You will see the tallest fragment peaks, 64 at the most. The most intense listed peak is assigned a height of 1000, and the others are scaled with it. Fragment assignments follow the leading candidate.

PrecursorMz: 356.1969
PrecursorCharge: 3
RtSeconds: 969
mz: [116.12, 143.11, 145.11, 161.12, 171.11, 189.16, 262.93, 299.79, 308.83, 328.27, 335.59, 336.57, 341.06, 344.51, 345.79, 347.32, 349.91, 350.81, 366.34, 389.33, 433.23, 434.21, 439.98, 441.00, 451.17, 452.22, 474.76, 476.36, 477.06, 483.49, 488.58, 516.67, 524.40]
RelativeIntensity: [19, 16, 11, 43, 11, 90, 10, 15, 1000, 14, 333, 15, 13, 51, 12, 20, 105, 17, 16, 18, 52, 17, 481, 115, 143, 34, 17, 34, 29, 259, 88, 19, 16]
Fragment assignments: y5^2 at 308.83, y7^2 +FD at 439.98, y8^2 +S at 483.49, b2 +TS at 189.16, b4 +FD at 451.17, b4-18 at 433.23, a2 at 161.12, b4-18 M+1 at 434.21, b4 M+1 at 452.22
Rank 1: TSFDVKLEK (99%)
Modifications: none
Formula: C48H79N11O16
Precursor mass error: -1.6 ppm
Matched intensity: 68%
Cleavages seen: 3 of 8
Organism: Trypanosoma brucei
Observed mass: 1065.569 Da

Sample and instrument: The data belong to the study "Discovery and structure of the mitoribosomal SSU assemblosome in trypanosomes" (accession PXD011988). Sample from Trypanosoma brucei brucei TREU927. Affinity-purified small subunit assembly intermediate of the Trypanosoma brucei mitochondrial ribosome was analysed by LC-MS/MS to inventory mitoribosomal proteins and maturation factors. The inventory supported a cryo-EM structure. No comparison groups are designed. Sample conditions: strain: TREU927; material: affinity-purified mitoribosomal small subunit assembly intermediate. The proteins were cleaved with trypsin. Tandem mass spectra were obtained on LTQ Orbitrap Elite. The fragment scans are low resolution (about ±0.5 m/z).